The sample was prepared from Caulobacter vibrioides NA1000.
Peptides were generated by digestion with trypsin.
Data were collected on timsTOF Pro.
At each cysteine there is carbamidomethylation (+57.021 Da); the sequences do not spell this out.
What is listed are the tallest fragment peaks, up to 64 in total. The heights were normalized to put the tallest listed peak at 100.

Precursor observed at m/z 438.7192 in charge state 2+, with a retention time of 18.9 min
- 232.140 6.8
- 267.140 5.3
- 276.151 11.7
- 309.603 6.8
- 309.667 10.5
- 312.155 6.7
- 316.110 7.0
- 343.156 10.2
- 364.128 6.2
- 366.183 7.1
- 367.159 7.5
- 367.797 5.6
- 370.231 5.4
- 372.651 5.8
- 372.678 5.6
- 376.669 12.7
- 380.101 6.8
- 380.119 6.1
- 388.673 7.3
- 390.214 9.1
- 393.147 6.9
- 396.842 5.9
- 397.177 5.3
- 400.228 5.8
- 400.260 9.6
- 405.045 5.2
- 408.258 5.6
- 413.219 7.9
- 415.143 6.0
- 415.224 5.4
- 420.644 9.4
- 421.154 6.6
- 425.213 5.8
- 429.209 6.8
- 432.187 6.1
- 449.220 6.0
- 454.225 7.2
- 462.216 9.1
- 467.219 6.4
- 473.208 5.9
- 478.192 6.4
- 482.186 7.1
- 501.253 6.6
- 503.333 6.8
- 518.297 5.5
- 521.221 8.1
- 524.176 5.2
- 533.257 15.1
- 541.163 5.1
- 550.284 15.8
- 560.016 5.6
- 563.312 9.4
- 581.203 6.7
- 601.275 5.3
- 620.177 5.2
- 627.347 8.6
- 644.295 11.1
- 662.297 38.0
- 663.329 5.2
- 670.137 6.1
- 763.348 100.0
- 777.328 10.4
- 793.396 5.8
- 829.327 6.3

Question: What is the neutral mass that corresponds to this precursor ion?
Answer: Using (m/z − 1.00728) × 2, the mass is 875.424 Da.

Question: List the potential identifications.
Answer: ITEAEGEK [very strong]

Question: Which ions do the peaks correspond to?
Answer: 763.348 = y7; 662.297 = y6; 533.257 = y5; 276.151 = y2; 644.295 = y6-18; 462.216 = y4; 415.224 = b4; 601.275 = b6

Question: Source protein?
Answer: Protein QmcA (CCNA_03485, A0A0H3CDE5), residues 187 to 194.